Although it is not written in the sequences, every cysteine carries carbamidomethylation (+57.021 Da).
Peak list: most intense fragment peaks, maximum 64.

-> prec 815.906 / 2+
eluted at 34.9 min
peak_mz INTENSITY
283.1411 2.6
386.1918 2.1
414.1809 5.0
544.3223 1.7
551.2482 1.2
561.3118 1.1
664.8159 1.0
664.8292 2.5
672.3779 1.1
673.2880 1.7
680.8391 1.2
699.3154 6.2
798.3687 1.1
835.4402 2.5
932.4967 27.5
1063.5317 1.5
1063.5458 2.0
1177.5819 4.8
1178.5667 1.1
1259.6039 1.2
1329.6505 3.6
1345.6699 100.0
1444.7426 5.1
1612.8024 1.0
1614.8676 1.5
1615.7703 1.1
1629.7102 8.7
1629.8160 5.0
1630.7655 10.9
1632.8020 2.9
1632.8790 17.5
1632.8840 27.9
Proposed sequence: DAVPANMPYQQVAAR
Chance of being right: 99%
PTMs: none; Elemental formula: C70H111N21O22S; Theoretical neutral mass: 1629.7933 Da; Share of listed intensity explained: 64%; Backbone bonds with an ion: 8 of 14; Neutral mass: 1629.797 Da; Order not shown by the fragments: D1-A2, P4-A5, Q11-R15
Fragment annotation:
- 1345.6699: y12+
- 932.4967: y8+
- 699.3154: b7+
- 1444.7426: y13+
- 414.1809: PANM internal
- 1177.5819: y10+
- 283.1411: PAN internal
- 835.4402: y7+
- 664.8292: y12-NH3++
- 544.3223: y5+
- 1063.5317: y9+
- 551.2482: b6-NH3+
- 672.3779: y6+

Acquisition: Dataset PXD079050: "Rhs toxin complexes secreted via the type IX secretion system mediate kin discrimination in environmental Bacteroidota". Sampled organism(s): Chryseobacterium nematophagum. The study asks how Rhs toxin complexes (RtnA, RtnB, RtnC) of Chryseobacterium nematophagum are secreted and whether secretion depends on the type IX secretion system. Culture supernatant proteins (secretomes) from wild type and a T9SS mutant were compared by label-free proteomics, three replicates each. Experimental condition: material: culture supernatant (secreted proteins); time: overnight culture; extract: TCA precipitation. Proteolysis was carried out with trypsin. The data come from timsTOF HT.